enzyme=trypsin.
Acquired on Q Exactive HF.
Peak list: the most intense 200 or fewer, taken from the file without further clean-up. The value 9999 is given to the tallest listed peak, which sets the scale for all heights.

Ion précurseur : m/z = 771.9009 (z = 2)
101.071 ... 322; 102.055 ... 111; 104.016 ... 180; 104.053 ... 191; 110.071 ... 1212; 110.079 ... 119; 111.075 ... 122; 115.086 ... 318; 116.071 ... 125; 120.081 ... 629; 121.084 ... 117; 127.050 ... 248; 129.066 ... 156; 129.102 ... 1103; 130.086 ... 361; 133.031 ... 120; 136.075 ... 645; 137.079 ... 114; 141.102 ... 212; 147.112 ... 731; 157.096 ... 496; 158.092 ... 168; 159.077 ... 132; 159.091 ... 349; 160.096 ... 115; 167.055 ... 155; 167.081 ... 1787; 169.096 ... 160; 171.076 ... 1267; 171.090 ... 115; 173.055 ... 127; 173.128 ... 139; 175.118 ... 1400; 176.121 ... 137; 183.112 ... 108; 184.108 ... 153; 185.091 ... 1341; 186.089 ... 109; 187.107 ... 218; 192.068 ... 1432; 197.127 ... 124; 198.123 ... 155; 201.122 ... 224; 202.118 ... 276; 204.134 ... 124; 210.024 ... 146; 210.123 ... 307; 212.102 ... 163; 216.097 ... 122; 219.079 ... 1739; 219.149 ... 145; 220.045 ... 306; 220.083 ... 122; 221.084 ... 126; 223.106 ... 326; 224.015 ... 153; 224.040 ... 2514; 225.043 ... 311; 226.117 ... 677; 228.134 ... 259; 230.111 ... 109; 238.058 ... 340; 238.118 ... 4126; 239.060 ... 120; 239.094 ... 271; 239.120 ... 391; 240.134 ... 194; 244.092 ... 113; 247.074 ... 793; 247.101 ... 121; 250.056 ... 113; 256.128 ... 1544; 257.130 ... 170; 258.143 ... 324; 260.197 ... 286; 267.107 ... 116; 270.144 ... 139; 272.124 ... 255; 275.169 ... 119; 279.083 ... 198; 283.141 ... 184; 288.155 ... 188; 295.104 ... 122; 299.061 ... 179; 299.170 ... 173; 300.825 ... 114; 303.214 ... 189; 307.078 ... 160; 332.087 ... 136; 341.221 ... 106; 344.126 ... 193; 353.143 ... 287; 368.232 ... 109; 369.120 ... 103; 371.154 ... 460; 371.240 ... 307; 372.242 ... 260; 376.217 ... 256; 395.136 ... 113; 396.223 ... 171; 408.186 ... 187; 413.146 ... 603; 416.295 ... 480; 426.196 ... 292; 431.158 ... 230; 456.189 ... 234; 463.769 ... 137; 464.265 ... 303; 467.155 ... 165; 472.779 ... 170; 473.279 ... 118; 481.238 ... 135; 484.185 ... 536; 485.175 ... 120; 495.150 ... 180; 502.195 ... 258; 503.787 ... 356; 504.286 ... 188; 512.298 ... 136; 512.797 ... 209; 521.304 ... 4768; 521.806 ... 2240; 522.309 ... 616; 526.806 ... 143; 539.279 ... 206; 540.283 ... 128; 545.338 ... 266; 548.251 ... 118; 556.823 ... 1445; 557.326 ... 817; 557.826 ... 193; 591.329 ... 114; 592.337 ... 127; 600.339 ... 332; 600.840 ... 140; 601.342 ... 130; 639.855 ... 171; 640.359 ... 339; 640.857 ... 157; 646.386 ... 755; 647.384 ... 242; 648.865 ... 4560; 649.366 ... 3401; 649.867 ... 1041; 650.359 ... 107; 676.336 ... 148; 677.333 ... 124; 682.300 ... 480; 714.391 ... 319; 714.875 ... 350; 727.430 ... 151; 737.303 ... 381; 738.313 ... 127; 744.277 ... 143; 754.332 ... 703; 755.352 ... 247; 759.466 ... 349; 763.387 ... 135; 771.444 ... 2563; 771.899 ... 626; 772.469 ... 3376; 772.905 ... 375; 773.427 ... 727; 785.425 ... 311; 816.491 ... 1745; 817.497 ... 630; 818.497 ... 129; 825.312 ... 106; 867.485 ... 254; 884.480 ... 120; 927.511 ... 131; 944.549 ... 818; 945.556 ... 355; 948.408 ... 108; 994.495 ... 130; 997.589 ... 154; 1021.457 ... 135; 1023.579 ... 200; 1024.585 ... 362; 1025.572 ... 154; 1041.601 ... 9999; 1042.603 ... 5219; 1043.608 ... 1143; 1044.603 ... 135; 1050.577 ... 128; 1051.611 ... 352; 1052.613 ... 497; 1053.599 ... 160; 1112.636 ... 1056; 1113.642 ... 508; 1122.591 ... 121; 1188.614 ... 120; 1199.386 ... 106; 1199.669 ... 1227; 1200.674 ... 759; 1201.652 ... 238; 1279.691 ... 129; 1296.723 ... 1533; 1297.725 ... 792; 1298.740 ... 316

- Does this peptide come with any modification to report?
  The answer is no.

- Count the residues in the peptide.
  It has 14 residues.

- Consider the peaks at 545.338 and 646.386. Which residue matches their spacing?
  The separation is 101.048, consistent with threonine (T) at residue mass 101.048.

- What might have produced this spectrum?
  DMPSAPQGLTELKR
How sure: 0.99
Runners-up: n/a

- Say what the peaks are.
  101.07  immonium Q
102.06  immonium E
104.05  immonium M
141.10  internal AP-CO
157.10  internal PS-CO
158.09  y(1)-NH3
159.08  internal SA
167.08  internal PS-H2O
169.10  internal AP
175.12  y(1)
176.12  y(1) 13C
185.09  internal PS
186.09  internal QG
198.12  internal PQ-CO
219.08  a(2)
220.08  a(2) 13C
226.12  internal PQ
238.12  internal PSA-H2O
239.12  internal PSA-H2O 13C
247.07  b(2)
256.13  internal PSA
257.13  internal PSA 13C
283.14  internal PQG
299.17  internal QGL
303.21  y(2)
344.13  b(3)
396.22  internal PQGL
413.15  b(4)-H2O
416.30  y(3)
431.16  b(4)
463.77  y(8)-H2O^2
464.27  y(8)-NH3^2
472.78  y(8)^2
473.28  y(8)^2 13C
481.24  internal PSAPQ
484.19  b(5)-H2O
502.20  b(5)
512.30  y(9)-H2O^2
521.30  y(9)^2
521.81  y(9)^2 13C
522.31  y(9)^2 13C2
545.34  y(4)
556.82  y(10)^2
557.33  y(10)^2 13C
557.83  y(10)^2 13C2
591.33  y(11)-H2O^2
600.34  y(11)^2
600.84  y(11)^2 13C
601.34  y(11)^2 13C2
639.86  y(12)-H2O^2
646.39  y(5)
647.38  y(5) 13C
648.87  y(12)^2
649.37  y(12)^2 13C
649.87  y(12)^2 13C2
714.39  y(13)^2
759.47  y(6)
763.39  precursor-NH3^2
771.90  precursor^2
816.49  y(7)
817.50  y(7) 13C
818.50  y(7) 13C2
944.55  y(8)
945.56  y(8) 13C
1041.60  y(9)
1042.60  y(9) 13C
1043.61  y(9) 13C2
1044.60  y(9) 13C3
1112.64  y(10)
1113.64  y(10) 13C
1199.67  y(11)
1200.67  y(11) 13C
1279.69  y(12)-NH3
1296.72  y(12)
1297.73  y(12) 13C

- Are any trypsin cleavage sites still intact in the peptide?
  1 missed: after K13.

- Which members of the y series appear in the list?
  y1, y2, y3, y4, y5, y6, y7, y8, y9, y10, y11, y12 and y13.